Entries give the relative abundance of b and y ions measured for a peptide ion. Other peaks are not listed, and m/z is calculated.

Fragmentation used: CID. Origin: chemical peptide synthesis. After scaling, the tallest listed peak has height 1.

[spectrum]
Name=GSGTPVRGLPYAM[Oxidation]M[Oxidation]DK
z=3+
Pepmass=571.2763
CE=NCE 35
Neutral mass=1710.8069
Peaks
[202.082,0.01] b3,
[205.091,0.01] y3^2,
[262.140,0.01] y2,
[278.609,0.01] y4^2,
[303.130,0.09] b4,
[314.127,0.01] y5^2,
[328.180,0.01] b7^2,
[395.659,0.02] y6^2,
[400.183,0.01] b5,
[409.175,0.01] y3,
[413.233,0.21] b9^2,
[444.186,0.72] y7^2,
[461.759,0.04] b10^2,
[499.251,0.01] b6,
[500.728,0.01] y8^2,
[529.238,0.01] y9^2,
[556.211,0.06] y4,
[578.809,0.01] b12^2,
[607.289,0.01] y10^2,
[627.248,0.05] y5,
[652.327,0.01] b13^2,
[655.352,0.01] b7,
[656.823,0.01] y11^2,
[705.349,1.00] y12^2,
[712.374,0.01] b8,
[725.844,0.01] b14^2,
[755.873,0.05] y13^2,
[783.358,0.02] b15^2,
[784.384,0.25] y14^2,
[790.311,0.05] y6,
[825.458,0.19] b9,
[887.364,0.39] y7,
[922.510,0.01] b10,
[1000.448,0.01] y8,
[1057.469,0.01] y9,
[1085.574,0.01] b11,
[1156.611,0.01] b12,
[1312.639,0.01] y11

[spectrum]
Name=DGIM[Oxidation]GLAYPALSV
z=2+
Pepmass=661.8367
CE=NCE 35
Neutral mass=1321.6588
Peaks
[205.118,0.08] y2,
[286.140,0.01] b3,
[318.202,0.04] y3,
[389.239,0.02] y4,
[433.175,0.05] b4,
[486.292,0.94] y5,
[490.197,0.02] b5,
[603.281,0.90] b6,
[649.356,0.73] y6,
[674.318,0.55] b7,
[720.393,0.31] y7,
[833.477,0.04] y8,
[837.381,1.00] b8,
[890.498,0.05] y9,
[934.434,0.04] b9,
[1005.471,0.13] b10,
[1037.534,0.02] y10,
[1118.555,0.46] b11,
[1150.618,0.01] y11,
[1205.587,0.05] b12,
[1207.639,0.01] y12

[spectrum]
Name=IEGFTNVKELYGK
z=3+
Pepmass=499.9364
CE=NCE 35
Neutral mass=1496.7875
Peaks
[147.113,0.01] y1,
[184.102,0.01] y3^2,
[204.134,0.01] y2,
[243.134,0.08] b2,
[300.155,0.01] b3,
[305.166,0.01] y5^2,
[367.198,0.01] y3,
[369.213,0.01] y6^2,
[447.224,0.01] b4,
[475.769,0.01] y8^2,
[480.282,0.01] y4,
[526.293,0.02] y9^2,
[548.271,0.01] b5,
[566.306,0.01] b10^2,
[599.827,0.02] y10^2,
[609.324,0.01] y5,
[628.338,1.00] y11^2,
[662.314,0.01] b6,
[676.348,0.01] b12^2,
[692.859,0.15] y12^2,
[737.419,0.01] y6,
[761.383,0.01] b7,
[836.488,0.01] y7,
[889.478,0.01] b8,
[950.531,0.01] y8,
[1018.520,0.01] b9,
[1051.578,0.01] y9,
[1131.604,0.01] b10

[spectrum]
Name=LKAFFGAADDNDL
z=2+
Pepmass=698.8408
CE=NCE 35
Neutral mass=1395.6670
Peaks
[242.186,0.05] b2,
[247.129,0.02] y2,
[313.223,0.02] b3,
[332.694,0.01] b6^2,
[361.172,0.03] y3,
[368.213,0.01] b7^2,
[460.292,0.22] b4,
[461.245,0.04] b9^2,
[476.199,0.03] y4,
[518.759,0.01] b10^2,
[575.780,0.05] b11^2,
[591.226,0.09] y5,
[607.360,0.30] b5,
[633.293,1.00] b12^2,
[642.299,0.10] y12^2,
[662.263,0.26] y6,
[664.382,0.08] b6,
[733.300,0.05] y7,
[735.419,0.39] b7,
[790.321,0.26] y8,
[806.456,0.33] b8,
[921.483,0.15] b9,
[937.390,0.33] y9,
[1036.510,0.10] b10,
[1084.458,0.06] y10,
[1150.553,0.07] b11,
[1155.495,0.16] y11,
[1265.580,0.03] b12,
[1283.590,0.01] y12

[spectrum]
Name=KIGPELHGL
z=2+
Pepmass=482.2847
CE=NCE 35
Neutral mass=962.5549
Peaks
[189.123,0.07] y2,
[198.634,0.01] b4^2,
[220.137,0.01] y4^2,
[242.186,0.09] b2,
[263.155,0.01] b5^2,
[299.208,0.03] b3,
[319.697,0.01] b6^2,
[326.182,0.18] y3,
[333.184,0.05] y6^2,
[361.695,0.01] y7^2,
[388.227,0.57] b7^2,
[396.261,0.01] b4,
[416.737,0.38] b8^2,
[418.237,0.04] y8^2,
[439.266,0.17] y4,
[525.303,0.13] b5,
[568.309,0.02] y5,
[638.387,0.24] b6,
[665.362,0.12] y6,
[722.383,1.00] y7,
[775.446,0.19] b7,
[832.468,0.02] b8,
[835.467,0.53] y8

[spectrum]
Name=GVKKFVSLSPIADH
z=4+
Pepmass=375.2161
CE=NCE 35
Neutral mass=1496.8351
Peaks
[136.055,0.01] y2^2,
[143.100,0.01] b3^2,
[156.077,0.03] y1,
[157.097,0.02] b2,
[171.574,0.01] y3^2,
[187.457,0.01] b5^3,
[220.479,0.01] b6^3,
[228.116,0.01] y4^2,
[271.104,0.02] y2,
[276.642,0.26] y5^2,
[285.192,0.01] b3,
[287.185,0.01] b8^3,
[316.196,0.01] b9^3,
[320.158,0.01] y6^2,
[330.216,0.01] b6^2,
[342.141,1.00] y3,
[348.546,0.05] b10^3,
[376.701,0.01] y7^2,
[386.241,0.08] b11^3,
[409.920,0.02] b12^3,
[413.287,0.01] b4,
[430.274,0.06] b8^2,
[447.922,0.01] y12^3,
[448.262,0.01] b13^3,
[455.225,0.08] y4,
[473.790,0.42] b9^2,
[480.945,0.01] y13^3,
[522.316,0.63] b10^2,
[552.278,0.03] y5,
[560.355,0.01] b5,
[578.858,0.05] b11^2,
[614.377,0.01] b12^2,
[639.310,0.01] y6,
[659.424,0.01] b6,
[671.890,0.01] b13^2,
[746.456,0.01] b7,
[752.394,0.01] y7,
[859.540,0.01] b8,
[946.572,0.01] b9

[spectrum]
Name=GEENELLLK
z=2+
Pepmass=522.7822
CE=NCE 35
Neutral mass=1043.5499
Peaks
[147.113,0.01] y1,
[187.071,0.26] b2,
[260.197,0.35] y2,
[316.114,0.08] b3,
[365.229,0.01] y6^2,
[373.281,0.34] y3,
[429.750,0.19] y7^2,
[430.157,0.21] b4,
[486.365,0.22] y4,
[494.271,0.03] y8^2,
[559.199,0.09] b5,
[615.408,0.14] y5,
[672.284,0.13] b6,
[729.451,0.43] y6,
[785.368,0.29] b7,
[858.493,1.00] y7,
[898.452,0.39] b8

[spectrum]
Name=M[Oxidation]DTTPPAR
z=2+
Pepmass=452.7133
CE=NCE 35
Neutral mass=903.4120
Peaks
[175.119,0.14] y1,
[220.634,0.05] y4^2,
[246.156,0.06] y2,
[263.070,0.33] b2,
[271.158,0.04] y5^2,
[321.682,0.02] y6^2,
[343.209,0.07] y3,
[364.117,0.14] b3,
[379.196,0.09] y7^2,
[440.262,1.00] y4,
[465.165,0.09] b4,
[541.309,0.31] y5,
[562.218,0.04] b5,
[642.357,0.16] y6,
[659.271,0.03] b6,
[730.308,0.06] b7,
[757.384,0.06] y7

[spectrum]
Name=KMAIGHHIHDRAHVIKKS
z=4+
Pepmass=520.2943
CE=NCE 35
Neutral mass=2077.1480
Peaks
[159.113,0.01] y4^3,
[166.094,0.01] b3^2,
[192.136,0.01] y5^3,
[234.145,0.14] y2,
[237.822,0.01] y6^3,
[238.166,0.01] y4^2,
[251.146,0.02] b5^2,
[259.139,0.01] b7^3,
[260.143,0.04] b2,
[261.501,0.01] y7^3,
[287.700,0.02] y5^2,
[313.535,0.02] y8^3,
[319.676,0.01] b6^2,
[351.877,0.01] y9^3,
[356.229,0.01] y6^2,
[362.240,0.04] y3,
[388.205,0.16] b7^2,
[391.748,0.01] y7^2,
[397.563,0.03] y10^3,
[432.896,0.03] b11^3,
[435.258,0.10] y11^3,
[444.747,0.28] b8^2,
[456.575,0.03] b12^3,
[469.798,0.10] y8^2,
[475.324,0.15] y4,
[480.944,0.58] y12^3,
[501.285,0.15] b5,
[502.262,0.38] b13^3,
[527.312,0.04] y9^2,
[535.284,0.08] b14^3,
[545.638,0.17] y14^3,
[570.790,0.04] b10^2,
[572.979,0.32] b15^3,
[574.392,0.05] y5,
[583.332,0.25] y15^3,
[595.841,0.45] y10^2,
[615.677,1.00] b16^3,
[638.344,0.22] b6,
[652.383,0.52] y11^2,
[658.376,0.15] b17^3,
[684.359,0.02] b12^2,
[711.451,0.02] y6,
[720.913,0.14] y12^2,
[752.889,0.04] b13^2,
[775.403,0.05] b7,
[782.488,0.01] y7,
[789.442,0.03] y13^2,
[802.423,0.07] b14^2,
[817.953,0.11] y14^2,
[858.965,0.54] b15^2,
[874.495,0.04] y15^2,
[888.487,0.01] b8,
[910.014,0.02] y16^2,
[923.012,0.02] b16^2,
[938.589,0.01] y8,
[1025.546,0.01] b9,
[1053.616,0.01] y9,
[1140.573,0.01] b10,
[1190.675,0.01] y10